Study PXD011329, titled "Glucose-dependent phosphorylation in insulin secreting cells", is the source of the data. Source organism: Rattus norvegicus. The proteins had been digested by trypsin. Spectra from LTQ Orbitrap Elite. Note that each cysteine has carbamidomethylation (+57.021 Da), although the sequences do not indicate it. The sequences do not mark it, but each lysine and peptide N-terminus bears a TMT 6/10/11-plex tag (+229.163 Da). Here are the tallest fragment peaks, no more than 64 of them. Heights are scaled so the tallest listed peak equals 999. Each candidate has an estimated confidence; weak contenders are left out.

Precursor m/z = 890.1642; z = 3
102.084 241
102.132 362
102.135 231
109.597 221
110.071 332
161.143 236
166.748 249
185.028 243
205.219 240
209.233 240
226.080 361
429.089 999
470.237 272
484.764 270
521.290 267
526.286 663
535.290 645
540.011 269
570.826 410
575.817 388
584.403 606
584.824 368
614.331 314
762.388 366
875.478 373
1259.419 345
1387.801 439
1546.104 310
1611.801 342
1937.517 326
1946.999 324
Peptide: QLLHSCTVIATNILLVDEIMR
Confidence: 90%
Mods: only the fixed ones | Molecular formula: C114[13C]4H203N30[15N]O34S2 | Theoretical neutral mass: 2667.4655 Da | Precursor error: +2.0 ppm | Bond coverage: 6 of 20 | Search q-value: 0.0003 | Stretches of unproven order: Q1-L3, H4-C6, I9-L14, V16-R21
Fragment assignments: y6 = 762.388, y7 = 875.478, b3 = 584.403, b6++ = 484.764, b7++ = 535.290, b8++ = 584.824, b7-H2O++ = 526.286, b8-H2O++ = 575.817, imm. H = 110.071